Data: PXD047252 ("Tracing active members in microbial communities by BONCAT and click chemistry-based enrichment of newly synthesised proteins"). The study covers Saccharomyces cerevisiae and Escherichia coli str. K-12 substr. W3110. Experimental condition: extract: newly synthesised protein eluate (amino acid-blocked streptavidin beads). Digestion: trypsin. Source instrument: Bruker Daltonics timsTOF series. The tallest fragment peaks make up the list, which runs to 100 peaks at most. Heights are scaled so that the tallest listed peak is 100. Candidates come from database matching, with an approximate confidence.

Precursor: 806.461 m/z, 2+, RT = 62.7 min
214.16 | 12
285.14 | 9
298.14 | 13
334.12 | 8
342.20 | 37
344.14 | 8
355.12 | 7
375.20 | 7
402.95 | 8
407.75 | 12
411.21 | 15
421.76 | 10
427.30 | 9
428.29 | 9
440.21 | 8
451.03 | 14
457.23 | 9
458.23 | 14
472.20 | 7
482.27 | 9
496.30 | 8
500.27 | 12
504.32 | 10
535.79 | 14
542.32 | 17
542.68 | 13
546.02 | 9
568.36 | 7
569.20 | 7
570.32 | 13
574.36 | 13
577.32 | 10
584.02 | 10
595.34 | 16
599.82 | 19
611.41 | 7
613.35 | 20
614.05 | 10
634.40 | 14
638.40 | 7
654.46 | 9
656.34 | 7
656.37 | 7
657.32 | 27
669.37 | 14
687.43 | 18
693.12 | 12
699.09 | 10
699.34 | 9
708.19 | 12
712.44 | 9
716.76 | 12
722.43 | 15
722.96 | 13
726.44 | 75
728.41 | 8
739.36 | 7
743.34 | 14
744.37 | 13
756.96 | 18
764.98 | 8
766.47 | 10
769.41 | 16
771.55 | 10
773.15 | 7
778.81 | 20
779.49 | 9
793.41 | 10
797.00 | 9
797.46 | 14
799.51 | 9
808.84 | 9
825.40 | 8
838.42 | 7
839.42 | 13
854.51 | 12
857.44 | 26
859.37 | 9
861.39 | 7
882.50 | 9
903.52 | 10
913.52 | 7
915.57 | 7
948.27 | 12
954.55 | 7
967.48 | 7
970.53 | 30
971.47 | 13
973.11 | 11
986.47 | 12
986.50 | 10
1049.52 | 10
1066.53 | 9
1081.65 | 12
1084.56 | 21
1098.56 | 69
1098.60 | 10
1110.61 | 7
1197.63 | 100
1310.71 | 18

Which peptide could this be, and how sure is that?
IIDLSAIQDEVILVA (confident, 99%)

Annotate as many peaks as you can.
342.20 is b3 | 344.14 is int DEV | 457.23 is int DEVI | 472.20 is int QDEV | 542.32 is b5 | 595.34 is b6-H2O | 613.35 is b6 | 726.44 is b7 | 797.46 is precursor-H2O++ | 854.51 is b8 | 1098.56 is b10 | 1197.63 is b11 | 1310.71 is b12